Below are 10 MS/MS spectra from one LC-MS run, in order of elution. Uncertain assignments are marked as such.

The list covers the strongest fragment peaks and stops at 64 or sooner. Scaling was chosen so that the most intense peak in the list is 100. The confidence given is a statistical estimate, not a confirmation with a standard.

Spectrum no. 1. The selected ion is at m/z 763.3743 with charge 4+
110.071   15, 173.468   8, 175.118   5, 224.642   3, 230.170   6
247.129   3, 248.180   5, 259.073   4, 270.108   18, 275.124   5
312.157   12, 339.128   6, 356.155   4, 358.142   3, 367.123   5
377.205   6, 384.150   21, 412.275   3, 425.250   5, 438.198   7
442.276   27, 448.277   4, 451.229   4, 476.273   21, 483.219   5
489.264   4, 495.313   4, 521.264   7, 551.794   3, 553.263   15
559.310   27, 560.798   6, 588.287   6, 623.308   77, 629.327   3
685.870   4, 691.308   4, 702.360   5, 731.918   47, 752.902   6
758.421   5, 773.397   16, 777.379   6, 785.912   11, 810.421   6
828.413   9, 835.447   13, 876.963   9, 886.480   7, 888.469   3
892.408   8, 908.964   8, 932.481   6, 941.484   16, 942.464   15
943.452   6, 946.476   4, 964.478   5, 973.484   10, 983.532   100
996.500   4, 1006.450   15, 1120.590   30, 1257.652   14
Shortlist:
#1 [TMT6plex]-M[Dioxidation]VMPGDNVEM[Oxidation]VAEIHHPIAMEPGLR (low)
#2 [TMT6plex]-MVM[Dioxidation]PGDNVEM[Oxidation]VAEIHHPIAMEPGLR (very low)
Same sequence; the site is what is uncertain.
Annotation, assuming the first:
110.071   15 "immonium H", 173.468   8 "?", 175.118   5 "y1", 224.642   3 "?", 230.170   6 "whole tag"
247.129   3 "HH-28 internal", 248.180   5 "?", 259.073   4 "?", 270.108   18 "PGD internal", 275.124   5 "HH internal"
312.157   12 "?", 339.128   6 "?", 356.155   4 "?", 358.142   3 "MEP internal", 367.123   5 "?"
377.205   6 "?", 384.150   21 "PGDN internal", 412.275   3 "?", 425.250   5 "y4-17", 438.198   7 "?"
442.276   27 "y4", 448.277   4 "?", 451.229   4 "AEIH internal", 476.273   21 "?", 483.219   5 "PGDNV internal"
489.264   4 "?", 495.313   4 "?", 521.264   7 "?", 551.794   3 "y10-18^2", 553.263   15 "?"
559.310   27 "?", 560.798   6 "y10^2", 588.287   6 "?", 623.308   77 "b3", 629.327   3 "y11^2"
685.870   4 "y12^2", 691.308   4 "?", 702.360   5 "y6", 731.918   47 "?", 752.902   6 "?"
758.421   5 "?", 773.397   16 "y7", 777.379   6 "b5", 785.912   11 "y14^2", 810.421   6 "?"
828.413   9 "?", 835.447   13 "y15^2", 876.963   9 "y16-64^2", 886.480   7 "y8", 888.469   3 "?"
892.408   8 "b6", 908.964   8 "y16^2", 932.481   6 "?", 941.484   16 "y17-64^2", 942.464   15 "?"
943.452   6 "?", 946.476   4 "?", 964.478   5 "y17-18^2", 973.484   10 "y17^2", 983.532   100 "y9"
996.500   4 "?", 1006.450   15 "b7", 1120.590   30 "y10", 1257.652   14 "y11"

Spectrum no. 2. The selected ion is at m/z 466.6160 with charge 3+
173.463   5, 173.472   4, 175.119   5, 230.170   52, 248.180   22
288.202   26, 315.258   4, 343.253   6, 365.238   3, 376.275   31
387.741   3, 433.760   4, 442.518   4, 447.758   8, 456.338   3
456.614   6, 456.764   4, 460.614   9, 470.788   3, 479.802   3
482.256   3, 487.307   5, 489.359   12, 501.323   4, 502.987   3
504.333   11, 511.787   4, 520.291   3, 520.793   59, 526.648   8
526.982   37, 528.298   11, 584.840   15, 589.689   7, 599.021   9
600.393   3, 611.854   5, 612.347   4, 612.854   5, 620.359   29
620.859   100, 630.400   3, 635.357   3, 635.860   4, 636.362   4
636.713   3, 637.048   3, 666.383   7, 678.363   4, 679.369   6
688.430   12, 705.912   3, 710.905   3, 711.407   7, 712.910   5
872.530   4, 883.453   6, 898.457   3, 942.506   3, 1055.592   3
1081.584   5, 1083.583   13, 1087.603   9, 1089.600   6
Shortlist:
#1 [TMT6plex]-IISSIEQK[TMT6plex] and a sodium ion in place of a proton (+21.982 Da), position not fixed by the fragments (low)
Annotation:
173.463   5 "?", 173.472   4 "?", 175.119   5 "?", 230.170   52 "whole tag", 248.180   22 "?"
288.202   26 "?", 315.258   4 "a1", 343.253   6 "b1", 365.238   3 "?", 376.275   31 "y1"
387.741   3 "?", 433.760   4 "?", 442.518   4 "?", 447.758   8 "?", 456.338   3 "b2"
456.614   6 "?", 456.764   4 "?", 460.614   9 "precursor-18^3", 470.788   3 "?", 479.802   3 "?"
482.256   3 "?", 487.307   5 "y2-17", 489.359   12 "?", 501.323   4 "?", 502.987   3 "?"
504.333   11 "y2", 511.787   4 "?", 520.291   3 "?", 520.793   59 "?", 526.648   8 "?"
526.982   37 "?", 528.298   11 "y7^2", 584.840   15 "?", 589.689   7 "?", 599.021   9 "?"
600.393   3 "?", 611.854   5 "?", 612.347   4 "?", 612.854   5 "?", 620.359   29 "?"
620.859   100 "?", 630.400   3 "b4", 635.357   3 "?", 635.860   4 "?", 636.362   4 "?"
636.713   3 "?", 637.048   3 "?", 666.383   7 "?", 678.363   4 "?", 679.369   6 "?"
688.430   12 "?", 705.912   3 "?", 710.905   3 "?", 711.407   7 "?", 712.910   5 "?"
872.530   4 "?", 883.453   6 "?", 898.457   3 "?", 942.506   3 "y6", 1055.592   3 "y7"
1081.584   5 "?", 1083.583   13 "?", 1087.603   9 "?", 1089.600   6 "?"

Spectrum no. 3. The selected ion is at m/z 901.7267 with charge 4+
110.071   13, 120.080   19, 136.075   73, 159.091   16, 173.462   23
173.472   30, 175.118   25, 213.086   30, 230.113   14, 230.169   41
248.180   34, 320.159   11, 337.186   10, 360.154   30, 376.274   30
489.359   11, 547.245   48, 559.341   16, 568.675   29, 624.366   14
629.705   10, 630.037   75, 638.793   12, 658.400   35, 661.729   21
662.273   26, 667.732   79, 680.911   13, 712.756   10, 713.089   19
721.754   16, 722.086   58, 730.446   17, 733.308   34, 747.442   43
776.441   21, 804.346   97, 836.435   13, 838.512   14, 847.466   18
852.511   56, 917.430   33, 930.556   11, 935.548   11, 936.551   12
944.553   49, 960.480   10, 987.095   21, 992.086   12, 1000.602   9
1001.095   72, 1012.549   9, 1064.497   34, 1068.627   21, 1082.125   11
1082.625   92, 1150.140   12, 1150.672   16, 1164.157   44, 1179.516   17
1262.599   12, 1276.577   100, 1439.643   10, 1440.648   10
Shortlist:
#1 [TMT6plex]-K[TMT6plex]EMASMK[TMT6plex]PLPSIYYPDFIAAN[Deamidated]QEDR via the M+1 peak (low)
Annotation:
110.071   13 "?", 120.080   19 "immonium F", 136.075   73 "immonium Y", 159.091   16 "?", 173.462   23 "?"
173.472   30 "?", 175.118   25 "y1", 213.086   30 "PD internal", 230.113   14 "?", 230.169   41 "whole tag"
248.180   34 "?", 320.159   11 "?", 337.186   10 "?", 360.154   30 "PDF internal", 376.274   30 "?"
489.359   11 "?", 547.245   48 "y4", 559.341   16 "?", 568.675   29 "b9^3", 624.366   14 "?"
629.705   10 "?", 630.037   75 "b11^3", 638.793   12 "y11^2", 658.400   35 "?", 661.729   21 "?"
662.273   26 "y5", 667.732   79 "b12^3", 680.911   13 "?", 712.756   10 "?", 713.089   19 "?"
721.754   16 "?", 722.086   58 "b13^3", 730.446   17 "?", 733.308   34 "y6", 747.442   43 "b7^2"
776.441   21 "b14^3", 804.346   97 "y7", 836.435   13 "?", 838.512   14 "?", 847.466   18 "?"
852.511   56 "b9^2", 917.430   33 "y8", 930.556   11 "?", 935.548   11 "b11-18^2", 936.551   12 "?"
944.553   49 "b11^2", 960.480   10 "?", 987.095   21 "?", 992.086   12 "b12-18^2", 1000.602   9 "?"
1001.095   72 "b12^2", 1012.549   9 "?", 1064.497   34 "y9", 1068.627   21 "?", 1082.125   11 "?"
1082.625   92 "b13^2", 1150.140   12 "?", 1150.672   16 "?", 1164.157   44 "b14^2", 1179.516   17 "y10"
1262.599   12 "?", 1276.577   100 "y11", 1439.643   10 "y12", 1440.648   10 "y12+i"

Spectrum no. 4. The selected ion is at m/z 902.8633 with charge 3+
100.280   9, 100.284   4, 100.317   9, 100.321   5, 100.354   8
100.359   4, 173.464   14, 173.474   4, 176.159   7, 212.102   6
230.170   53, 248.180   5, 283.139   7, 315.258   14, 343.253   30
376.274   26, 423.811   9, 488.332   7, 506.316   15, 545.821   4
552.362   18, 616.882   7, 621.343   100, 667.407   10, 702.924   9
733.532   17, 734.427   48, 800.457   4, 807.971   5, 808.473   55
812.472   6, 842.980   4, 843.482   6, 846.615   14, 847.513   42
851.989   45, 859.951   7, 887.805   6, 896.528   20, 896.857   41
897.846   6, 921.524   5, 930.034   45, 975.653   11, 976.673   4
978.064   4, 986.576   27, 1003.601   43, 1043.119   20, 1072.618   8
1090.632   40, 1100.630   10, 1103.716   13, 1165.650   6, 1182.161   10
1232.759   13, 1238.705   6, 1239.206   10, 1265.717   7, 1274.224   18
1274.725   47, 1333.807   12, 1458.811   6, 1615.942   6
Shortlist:
#1 [TMT6plex]-LYDILGVSPNATEQELK[TMT6plex]K[TMT6plex] via the M+1 peak (very high)
Backbone bonds with an ion: 15 of 17
Annotation:
100.280   9 "?", 100.284   4 "?", 100.317   9 "?", 100.321   5 "?", 100.354   8 "?"
100.359   4 "?", 173.464   14 "?", 173.474   4 "?", 176.159   7 "?", 212.102   6 "PN internal"
230.170   53 "whole tag", 248.180   5 "?", 283.139   7 "PNA internal", 315.258   14 "a1", 343.253   30 "b1"
376.274   26 "y1", 423.811   9 "y3^2", 488.332   7 "y4^2", 506.316   15 "b2", 545.821   4 "?"
552.362   18 "y5^2", 616.882   7 "y6^2", 621.343   100 "b3", 667.407   10 "y7^2", 702.924   9 "y8^2"
733.532   17 "y2", 734.427   48 "b4", 800.457   4 "?", 807.971   5 "?", 808.473   55 "y10^2"
812.472   6 "?", 842.980   4 "y11-18^2", 843.482   6 "y11-17^2", 846.615   14 "y3", 847.513   42 "b5"
851.989   45 "y11^2", 859.951   7 "?", 887.805   6 "?", 896.528   20 "precursor-18^3", 896.857   41 "precursor-17^3"
897.846   6 "?", 921.524   5 "y13-17^2", 930.034   45 "y13^2", 975.653   11 "y4", 976.673   4 "?"
978.064   4 "y14-17^2", 986.576   27 "y14^2", 1003.601   43 "b7", 1043.119   20 "y15^2", 1072.618   8 "b8-18"
1090.632   40 "b8", 1100.630   10 "y16^2", 1103.716   13 "y5", 1165.650   6 "b17^2", 1182.161   10 "y17^2"
1232.759   13 "y6", 1238.705   6 "?", 1239.206   10 "?", 1265.717   7 "?", 1274.224   18 "?"
1274.725   47 "?", 1333.807   12 "y7", 1458.811   6 "?", 1615.942   6 "y10"

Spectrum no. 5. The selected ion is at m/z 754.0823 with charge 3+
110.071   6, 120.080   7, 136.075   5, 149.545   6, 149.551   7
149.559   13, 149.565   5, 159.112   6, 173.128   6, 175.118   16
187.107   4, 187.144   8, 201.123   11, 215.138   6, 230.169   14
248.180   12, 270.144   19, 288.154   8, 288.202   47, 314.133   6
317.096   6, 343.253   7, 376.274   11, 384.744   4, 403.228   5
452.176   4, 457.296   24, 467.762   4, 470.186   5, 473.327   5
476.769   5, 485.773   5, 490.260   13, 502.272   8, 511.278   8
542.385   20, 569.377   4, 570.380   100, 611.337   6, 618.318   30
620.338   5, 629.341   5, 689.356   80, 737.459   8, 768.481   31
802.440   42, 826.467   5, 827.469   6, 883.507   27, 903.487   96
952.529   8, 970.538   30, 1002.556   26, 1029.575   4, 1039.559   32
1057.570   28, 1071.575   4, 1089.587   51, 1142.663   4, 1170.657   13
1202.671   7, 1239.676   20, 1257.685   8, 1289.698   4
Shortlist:
#1 [TMT6plex]-LNLPTN[Deamidated]SSLSVTLAQSDLR via the M+1 peak (high)
Backbone bonds with an ion: 17 of 18
Annotation:
110.071   6 "?", 120.080   7 "?", 136.075   5 "?", 149.545   6 "?", 149.551   7 "?"
149.559   13 "?", 149.565   5 "?", 159.112   6 "SV-28 internal", 173.128   6 "SL-28 internal", 175.118   16 "y1"
187.107   4 "SV internal", 187.144   8 "TL-28 internal", 201.123   11 "SL internal", 215.138   6 "TL internal", 230.169   14 "whole tag"
248.180   12 "?", 270.144   19 "SSL-18 internal", 288.154   8 "SSL internal", 288.202   47 "y2", 314.133   6 "PTN[Deamidated] internal"
317.096   6 "?", 343.253   7 "b1", 376.274   11 "?", 384.744   4 "?", 403.228   5 "y3"
452.176   4 "?", 457.296   24 "b2", 467.762   4 "?", 470.186   5 "?", 473.327   5 "?"
476.769   5 "?", 485.773   5 "?", 490.260   13 "y4", 502.272   8 "?", 511.278   8 "?"
542.385   20 "a3", 569.377   4 "?", 570.380   100 "b3", 611.337   6 "?", 618.318   30 "y5"
620.338   5 "?", 629.341   5 "?", 689.356   80 "y6", 737.459   8 "?", 768.481   31 "b5"
802.440   42 "y7", 826.467   5 "?", 827.469   6 "?", 883.507   27 "b6", 903.487   96 "y8"
952.529   8 "b7-18", 970.538   30 "b7", 1002.556   26 "y9", 1029.575   4 "a8", 1039.559   32 "b8-18"
1057.570   28 "b8", 1071.575   4 "y10-18", 1089.587   51 "y10", 1142.663   4 "a9", 1170.657   13 "b9"
1202.671   7 "y11", 1239.676   20 "b10-18", 1257.685   8 "b10", 1289.698   4 "y12"

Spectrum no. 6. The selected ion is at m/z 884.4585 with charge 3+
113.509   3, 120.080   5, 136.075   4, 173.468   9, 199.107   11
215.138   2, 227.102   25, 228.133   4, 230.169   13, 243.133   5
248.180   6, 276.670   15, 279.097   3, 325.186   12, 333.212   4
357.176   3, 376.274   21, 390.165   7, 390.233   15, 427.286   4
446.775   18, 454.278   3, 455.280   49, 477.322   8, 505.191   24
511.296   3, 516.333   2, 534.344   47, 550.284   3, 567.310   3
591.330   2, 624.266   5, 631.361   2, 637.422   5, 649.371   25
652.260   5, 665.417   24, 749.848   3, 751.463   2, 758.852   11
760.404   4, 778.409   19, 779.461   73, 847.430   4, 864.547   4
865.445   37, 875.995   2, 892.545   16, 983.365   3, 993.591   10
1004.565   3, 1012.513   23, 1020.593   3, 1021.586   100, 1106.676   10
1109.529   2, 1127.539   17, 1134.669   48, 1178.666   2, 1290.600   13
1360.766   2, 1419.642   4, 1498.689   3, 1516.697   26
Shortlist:
#1 [TMT6plex]-GPAPLNLEIPEYDFSEDGTK[TMT6plex] via the M+1 peak (very high)
Backbone bonds with an ion: 16 of 19
Annotation:
113.509   3 "?", 120.080   5 "immonium F", 136.075   4 "immonium Y", 173.468   9 "?", 199.107   11 "PE-28 internal"
215.138   2 "LE-28 internal", 227.102   25 "PE internal", 228.133   4 "LN internal", 230.169   13 "whole tag", 243.133   5 "LE internal"
248.180   6 "?", 276.670   15 "?", 279.097   3 "YD internal", 325.186   12 "y4^2", 333.212   4 "?"
357.176   3 "NLE internal", 376.274   21 "y1", 390.165   7 "PEY internal", 390.233   15 "?", 427.286   4 "a3"
446.775   18 "?", 454.278   3 "?", 455.280   49 "b3", 477.322   8 "y2", 505.191   24 "PEYD internal"
511.296   3 "?", 516.333   2 "y3-18", 534.344   47 "y3", 550.284   3 "?", 567.310   3 "PLNLE internal"
591.330   2 "?", 624.266   5 "?", 631.361   2 "y4-18", 637.422   5 "a5", 649.371   25 "y4"
652.260   5 "PEYDF internal", 665.417   24 "b5", 749.848   3 "y11-18^2", 751.463   2 "a6", 758.852   11 "y11^2"
760.404   4 "y5-18", 778.409   19 "y5", 779.461   73 "b6", 847.430   4 "y6-18", 864.547   4 "a7"
865.445   37 "y6", 875.995   2 "?", 892.545   16 "b7", 983.365   3 "?", 993.591   10 "a8"
1004.565   3 "b8-17", 1012.513   23 "y7", 1020.593   3 "?", 1021.586   100 "b8", 1106.676   10 "a9"
1109.529   2 "y8-18", 1127.539   17 "y8", 1134.669   48 "b9", 1178.666   2 "?", 1290.600   13 "y9"
1360.766   2 "b11", 1419.642   4 "y10", 1498.689   3 "y11-18", 1516.697   26 "y11"

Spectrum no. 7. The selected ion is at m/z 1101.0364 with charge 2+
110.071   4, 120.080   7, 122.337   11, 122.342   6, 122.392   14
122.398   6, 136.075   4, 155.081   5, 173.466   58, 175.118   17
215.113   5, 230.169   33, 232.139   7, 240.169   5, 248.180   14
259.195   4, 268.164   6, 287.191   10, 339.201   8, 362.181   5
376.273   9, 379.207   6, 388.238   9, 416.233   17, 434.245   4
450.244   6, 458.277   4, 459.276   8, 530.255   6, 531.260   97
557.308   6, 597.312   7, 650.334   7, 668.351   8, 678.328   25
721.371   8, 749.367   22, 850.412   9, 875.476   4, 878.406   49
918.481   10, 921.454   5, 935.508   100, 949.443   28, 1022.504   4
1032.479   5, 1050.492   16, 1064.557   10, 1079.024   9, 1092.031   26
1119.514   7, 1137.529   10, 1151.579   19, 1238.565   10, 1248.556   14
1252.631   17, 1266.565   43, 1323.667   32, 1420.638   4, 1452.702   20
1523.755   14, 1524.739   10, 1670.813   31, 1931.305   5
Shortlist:
#1 [TMT6plex]-GQ[Deamidated]DFAEATSEPGLAFAFGR (very high)
Backbone bonds with an ion: 17 of 18
Annotation:
110.071   4 "?", 120.080   7 "immonium F", 122.337   11 "?", 122.342   6 "?", 122.392   14 "?"
122.398   6 "?", 136.075   4 "?", 155.081   5 "PG internal", 173.466   58 "?", 175.118   17 "y1"
215.113   5 "y2-17", 230.169   33 "whole tag", 232.139   7 "y2", 240.169   5 "?", 248.180   14 "?"
259.195   4 "a1", 268.164   6 "PGL internal", 287.191   10 "b1", 339.201   8 "PGLA internal", 362.181   5 "y3-17"
376.273   9 "?", 379.207   6 "y3", 388.238   9 "a2", 416.233   17 "b2", 434.245   4 "?"
450.244   6 "y4", 458.277   4 "?", 459.276   8 "?", 530.255   6 "?", 531.260   97 "b3"
557.308   6 "PGLAFA internal", 597.312   7 "y5", 650.334   7 "a4", 668.351   8 "y6", 678.328   25 "b4"
721.371   8 "a5", 749.367   22 "b5", 850.412   9 "a6", 875.476   4 "?", 878.406   49 "b6"
918.481   10 "y9-17", 921.454   5 "a7", 935.508   100 "y9", 949.443   28 "b7", 1022.504   4 "?"
1032.479   5 "b8-18", 1050.492   16 "b8", 1064.557   10 "y10", 1079.024   9 "?", 1092.031   26 "precursor-18^2"
1119.514   7 "b9-18", 1137.529   10 "b9", 1151.579   19 "y11", 1238.565   10 "a10", 1248.556   14 "b10-18"
1252.631   17 "y12", 1266.565   43 "b10", 1323.667   32 "y13", 1420.638   4 "b12", 1452.702   20 "y14"
1523.755   14 "y15", 1524.739   10 "?", 1670.813   31 "y16", 1931.305   5 "?"

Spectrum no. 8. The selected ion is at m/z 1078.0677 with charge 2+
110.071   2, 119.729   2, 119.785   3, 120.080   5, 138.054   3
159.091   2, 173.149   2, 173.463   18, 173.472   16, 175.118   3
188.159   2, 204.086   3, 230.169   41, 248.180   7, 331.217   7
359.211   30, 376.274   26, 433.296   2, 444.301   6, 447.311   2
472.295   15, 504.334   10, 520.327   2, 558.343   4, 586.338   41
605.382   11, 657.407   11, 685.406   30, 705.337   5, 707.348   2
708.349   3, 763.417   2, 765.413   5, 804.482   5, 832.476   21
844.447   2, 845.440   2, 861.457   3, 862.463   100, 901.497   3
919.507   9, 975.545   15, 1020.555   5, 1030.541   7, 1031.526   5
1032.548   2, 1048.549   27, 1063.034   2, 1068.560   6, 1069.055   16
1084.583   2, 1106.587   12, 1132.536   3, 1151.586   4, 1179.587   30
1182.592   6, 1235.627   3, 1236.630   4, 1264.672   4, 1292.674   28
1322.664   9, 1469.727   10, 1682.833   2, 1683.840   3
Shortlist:
#1 [TMT6plex]-ELNVFSEMLPC[Carbamidomethyl]TQK[TMT6plex] via the M+1 peak (very high)
Backbone bonds with an ion: 13 of 13
Annotation:
110.071   2 "?", 119.729   2 "?", 119.785   3 "?", 120.080   5 "immonium F", 138.054   3 "?"
159.091   2 "?", 173.149   2 "?", 173.463   18 "?", 173.472   16 "?", 175.118   3 "?"
188.159   2 "?", 204.086   3 "?", 230.169   41 "whole tag", 248.180   7 "?", 331.217   7 "a1"
359.211   30 "b1", 376.274   26 "y1", 433.296   2 "?", 444.301   6 "a2", 447.311   2 "?"
472.295   15 "b2", 504.334   10 "y2", 520.327   2 "?", 558.343   4 "a3", 586.338   41 "b3"
605.382   11 "y3", 657.407   11 "a4", 685.406   30 "b4", 705.337   5 "?", 707.348   2 "?"
708.349   3 "?", 763.417   2 "?", 765.413   5 "y4", 804.482   5 "a5", 832.476   21 "b5"
844.447   2 "y5-18", 845.440   2 "y5-17", 861.457   3 "?", 862.463   100 "y5", 901.497   3 "b6-18"
919.507   9 "b6", 975.545   15 "y6", 1020.555   5 "a7", 1030.541   7 "b7-18", 1031.526   5 "b7-17"
1032.548   2 "?", 1048.549   27 "b7", 1063.034   2 "?", 1068.560   6 "precursor-18^2", 1069.055   16 "precursor-17^2"
1084.583   2 "?", 1106.587   12 "y7", 1132.536   3 "?", 1151.586   4 "a8", 1179.587   30 "b8"
1182.592   6 "?", 1235.627   3 "y8", 1236.630   4 "y8+i", 1264.672   4 "a9", 1292.674   28 "b9"
1322.664   9 "y9", 1469.727   10 "y10", 1682.833   2 "y12", 1683.840   3 "y12+i"

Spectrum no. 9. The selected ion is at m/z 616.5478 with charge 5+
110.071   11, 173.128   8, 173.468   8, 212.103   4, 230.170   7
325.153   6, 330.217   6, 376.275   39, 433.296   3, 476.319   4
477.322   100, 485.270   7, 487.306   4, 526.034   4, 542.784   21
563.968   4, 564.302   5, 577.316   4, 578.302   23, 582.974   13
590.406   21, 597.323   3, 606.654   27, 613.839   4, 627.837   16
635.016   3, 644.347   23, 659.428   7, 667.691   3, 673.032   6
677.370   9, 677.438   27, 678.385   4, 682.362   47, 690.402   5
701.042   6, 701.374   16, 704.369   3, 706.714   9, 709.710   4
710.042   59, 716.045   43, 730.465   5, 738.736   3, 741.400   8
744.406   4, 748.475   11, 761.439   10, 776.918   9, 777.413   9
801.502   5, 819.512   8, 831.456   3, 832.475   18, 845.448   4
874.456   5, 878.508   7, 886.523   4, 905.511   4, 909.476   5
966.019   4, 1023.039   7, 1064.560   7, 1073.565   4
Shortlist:
#1 [TMT6plex]-FEALAAHDAVVQAHGALNTLAASLTK[TMT6plex] via the M+1 peak (very high)
Backbone bonds with an ion: 23 of 25
Annotation:
110.071   11 "immonium H", 173.128   8 "?", 173.468   8 "?", 212.103   4 "?", 230.170   7 "whole tag"
325.153   6 "?", 330.217   6 "y4-18^2", 376.275   39 "y1", 433.296   3 "?", 476.319   4 "?"
477.322   100 "y2", 485.270   7 "b7^2", 487.306   4 "?", 526.034   4 "?", 542.784   21 "b8^2"
563.968   4 "b14^3", 564.302   5 "b14^3+i", 577.316   4 "b3", 578.302   23 "b9^2", 582.974   13 "b15^3"
590.406   21 "y3", 597.323   3 "?", 606.654   27 "b16^3", 613.839   4 "?", 627.837   16 "b10^2"
635.016   3 "?", 644.347   23 "b17^3", 659.428   7 "y4-18", 667.691   3 "?", 673.032   6 "?"
677.370   9 "b11^2", 677.438   27 "y4", 678.385   4 "?", 682.362   47 "b18^3", 690.402   5 "b4"
701.042   6 "?", 701.374   16 "?", 704.369   3 "?", 706.714   9 "?", 709.710   4 "?"
710.042   59 "?", 716.045   43 "b19^3", 730.465   5 "y5-18", 738.736   3 "?", 741.400   8 "b12^2"
744.406   4 "?", 748.475   11 "y5", 761.439   10 "b5", 776.918   9 "b13^2", 777.413   9 "b21^3"
801.502   5 "y6-18", 819.512   8 "y6", 831.456   3 "?", 832.475   18 "b6", 845.448   4 "b14^2"
874.456   5 "?", 878.508   7 "?", 886.523   4 "?", 905.511   4 "?", 909.476   5 "b16^2"
966.019   4 "b17^2", 1023.039   7 "b18^2", 1064.560   7 "b19-18^2", 1073.565   4 "b19^2"

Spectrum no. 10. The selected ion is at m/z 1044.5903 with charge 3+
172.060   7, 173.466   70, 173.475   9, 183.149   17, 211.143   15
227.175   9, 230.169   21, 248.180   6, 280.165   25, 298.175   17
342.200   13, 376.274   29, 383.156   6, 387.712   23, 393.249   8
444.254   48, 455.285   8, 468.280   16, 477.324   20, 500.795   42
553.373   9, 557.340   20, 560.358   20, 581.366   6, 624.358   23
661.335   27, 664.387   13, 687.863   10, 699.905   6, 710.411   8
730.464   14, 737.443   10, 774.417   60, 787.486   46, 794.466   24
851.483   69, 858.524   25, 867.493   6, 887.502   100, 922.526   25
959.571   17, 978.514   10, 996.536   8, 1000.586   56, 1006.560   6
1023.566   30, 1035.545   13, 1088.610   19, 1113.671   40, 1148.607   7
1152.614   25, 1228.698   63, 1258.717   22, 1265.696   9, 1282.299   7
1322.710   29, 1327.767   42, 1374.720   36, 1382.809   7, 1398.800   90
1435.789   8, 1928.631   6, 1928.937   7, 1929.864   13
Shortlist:
#1 [TMT6plex]-STNEILLLDVAPLSLGIETAGGIM[Oxidation]TK[TMT6plex] via the M+1 peak (very high)
Backbone bonds with an ion: 20 of 25
Annotation:
172.060   7 "?", 173.466   70 "?", 173.475   9 "?", 183.149   17 "PL-28 internal", 211.143   15 "PL internal"
227.175   9 "IL internal", 230.169   21 "whole tag", 248.180   6 "?", 280.165   25 "PLS-18 internal", 298.175   17 "PLS internal"
342.200   13 "LLD internal", 376.274   29 "y1", 383.156   6 "?", 387.712   23 "?", 393.249   8 "?"
444.254   48 "?", 455.285   8 "LLLD internal", 468.280   16 "PLSLG internal", 477.324   20 "y2", 500.795   42 "?"
553.373   9 "?", 557.340   20 "?", 560.358   20 "y3-64", 581.366   6 "PLSLGI internal", 624.358   23 "y3"
661.335   27 "b4", 664.387   13 "?", 687.863   10 "?", 699.905   6 "?", 710.411   8 "?"
730.464   14 "y5-64", 737.443   10 "y4", 774.417   60 "b5", 787.486   46 "y6-64", 794.466   24 "y5"
851.483   69 "y6", 858.524   25 "y7-64", 867.493   6 "?", 887.502   100 "b6", 922.526   25 "y7"
959.571   17 "y8-64", 978.514   10 "?", 996.536   8 "?", 1000.586   56 "b7", 1006.560   6 "?"
1023.566   30 "y8", 1035.545   13 "?", 1088.610   19 "y9-64", 1113.671   40 "b8", 1148.607   7 "?"
1152.614   25 "y9", 1228.698   63 "b9", 1258.717   22 "y11-64", 1265.696   9 "y10", 1282.299   7 "?"
1322.710   29 "y11", 1327.767   42 "b10", 1374.720   36 "?", 1382.809   7 "?", 1398.800   90 "b11"
1435.789   8 "y12", 1928.631   6 "?", 1928.937   7 "?", 1929.864   13 "?"

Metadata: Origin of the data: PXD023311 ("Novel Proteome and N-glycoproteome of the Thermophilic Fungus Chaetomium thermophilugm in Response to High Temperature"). The sample analysed here came from Thermochaetoides thermophila. Sample conditions: strain: CGMCC 3.17990; material: mycelium; medium: CCM medium; time: 3 days growth; temperature: 30, 50 and 55 °C mixed in one TMT set; fraction: 10. The digest was prepared with trypsin. Run on Q Exactive Plus, fragmented with HCD.